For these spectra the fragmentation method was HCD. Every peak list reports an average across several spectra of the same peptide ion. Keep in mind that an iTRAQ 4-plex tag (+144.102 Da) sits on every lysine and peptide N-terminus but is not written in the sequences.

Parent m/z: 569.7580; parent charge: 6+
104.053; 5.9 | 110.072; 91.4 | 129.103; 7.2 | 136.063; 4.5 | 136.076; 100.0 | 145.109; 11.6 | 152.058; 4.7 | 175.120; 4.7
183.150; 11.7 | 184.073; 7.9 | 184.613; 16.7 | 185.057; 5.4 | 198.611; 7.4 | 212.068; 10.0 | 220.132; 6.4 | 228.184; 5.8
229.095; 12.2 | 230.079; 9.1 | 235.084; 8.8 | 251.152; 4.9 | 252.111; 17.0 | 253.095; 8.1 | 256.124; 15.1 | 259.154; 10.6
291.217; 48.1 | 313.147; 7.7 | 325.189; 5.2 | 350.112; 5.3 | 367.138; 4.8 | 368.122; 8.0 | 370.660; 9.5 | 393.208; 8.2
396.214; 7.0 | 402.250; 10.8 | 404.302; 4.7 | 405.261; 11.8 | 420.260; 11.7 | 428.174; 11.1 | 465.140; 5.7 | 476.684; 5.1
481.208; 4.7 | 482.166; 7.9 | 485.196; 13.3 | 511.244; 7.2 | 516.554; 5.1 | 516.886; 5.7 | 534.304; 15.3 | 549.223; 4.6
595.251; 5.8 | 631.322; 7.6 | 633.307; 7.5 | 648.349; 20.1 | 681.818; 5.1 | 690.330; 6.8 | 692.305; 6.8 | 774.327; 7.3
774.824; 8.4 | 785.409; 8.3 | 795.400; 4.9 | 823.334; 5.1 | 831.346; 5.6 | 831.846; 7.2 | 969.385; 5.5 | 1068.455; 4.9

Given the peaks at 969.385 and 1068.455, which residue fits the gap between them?
The match is valine (V): gap 99.070, residue mass 99.068.

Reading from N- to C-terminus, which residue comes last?
Lysine [K].

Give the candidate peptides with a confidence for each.
1. NHDNDDNVHNNNNYPINHDDLHNNEK (confidence 0.99)

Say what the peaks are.
136.076: imm(Y)
110.072: imm(H)
291.217: y1
648.349: y4
252.111: internal HN
534.304: y3
256.124: b3^2+
485.196: b7^2+
229.095: internal NN
420.260: y2
145.109: intact tag
428.174: b6^2+
402.250: y2-H2O
259.154: b1
370.660: b5^2+
230.079: internal DN
774.824: b12^2+ 13C
785.409: y5
393.208: y5^2+
253.095: internal HD
368.122: internal HDD
482.166: internal HDND
313.147: b4^2+
631.322: y4-NH3
633.307: y9^2+
198.611: b2^2+
774.327: b12^2+
831.846: b13^2+ 13C
511.244: b3
396.214: b2
692.305: internal PINHDD
690.330: y10^2+
516.886: b12^3+ 13C
831.346: b13^2+
969.385: b7
325.189: internal PIN
476.684: b7-NH3^2+
681.818: y10-NH3^2+
516.554: b12^3+
251.152: internal LH
1068.455: b8
795.400: y12^2+
367.138: internal HDN
481.208: internal HDDL

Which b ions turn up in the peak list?
b1, b2, b3, b4, b5, b6, b7, b8, b12 and b13.

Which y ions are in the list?
y1, y2, y3, y4, y5, y9, y10 and y12.